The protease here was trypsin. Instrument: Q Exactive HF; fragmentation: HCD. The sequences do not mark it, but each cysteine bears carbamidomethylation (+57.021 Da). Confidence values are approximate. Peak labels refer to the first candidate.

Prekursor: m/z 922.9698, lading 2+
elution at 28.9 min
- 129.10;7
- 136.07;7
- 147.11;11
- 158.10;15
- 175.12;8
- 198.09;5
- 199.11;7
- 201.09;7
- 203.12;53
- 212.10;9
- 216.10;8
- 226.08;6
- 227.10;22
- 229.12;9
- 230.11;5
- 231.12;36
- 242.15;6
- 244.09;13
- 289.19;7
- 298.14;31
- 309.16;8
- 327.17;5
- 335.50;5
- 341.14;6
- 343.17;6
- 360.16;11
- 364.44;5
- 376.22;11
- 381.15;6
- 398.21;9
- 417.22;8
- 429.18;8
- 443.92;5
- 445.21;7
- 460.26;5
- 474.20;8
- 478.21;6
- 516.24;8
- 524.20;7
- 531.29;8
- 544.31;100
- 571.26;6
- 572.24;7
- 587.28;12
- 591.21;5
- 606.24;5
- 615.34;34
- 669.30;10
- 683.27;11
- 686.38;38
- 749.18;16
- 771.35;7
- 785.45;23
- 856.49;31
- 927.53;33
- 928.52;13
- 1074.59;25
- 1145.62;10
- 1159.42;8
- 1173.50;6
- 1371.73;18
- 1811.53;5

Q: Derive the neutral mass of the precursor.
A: Result 1843.925 Da; calc: (m/z − 1.00728) × 2.

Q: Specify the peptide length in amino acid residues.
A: Residue count: 19.

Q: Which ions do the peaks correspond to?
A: 147.11 y1 +K, 289.19 y3 +AA, 376.22 y4 +S, 544.31 y6 +PA, 615.34 y7 +A, 686.38 y8 +A, 785.45 y9 +V, 856.49 y10 +A, 927.53 y11 +A, 1074.59 y12 +F, 1145.62 y13 +A, 1371.73 y15 +PE, 231.12 b2 +MV, 360.16 b3 +E, 474.20 b4 +N, 571.26 b5 +P, 129.10 y1-H2O, 683.27 b6-NH3, 203.12 a2, 199.11 internal-PE-CO, 201.09 internal-EA, 212.10 internal-NP, 216.10 internal-EN-CO, 226.08 internal-EN-H2O, 227.10 internal-PE, 229.12 internal-VE, 230.11 internal-ASA, 242.15 internal-AAV, 244.09 internal-EN, 298.14 internal-PEA, 327.17 internal-APAS, 398.21 internal-PASAA, 445.21 internal-PEAF

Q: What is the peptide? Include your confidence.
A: MVENPEAFAAVAAPASAAK
Confidence: 99%

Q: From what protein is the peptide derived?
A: 60S acidic ribosomal protein P0 (PF3D7_1130200, Q8II61), residues 268 to 286.

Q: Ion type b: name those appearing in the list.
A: b2, b3, b4 and b5.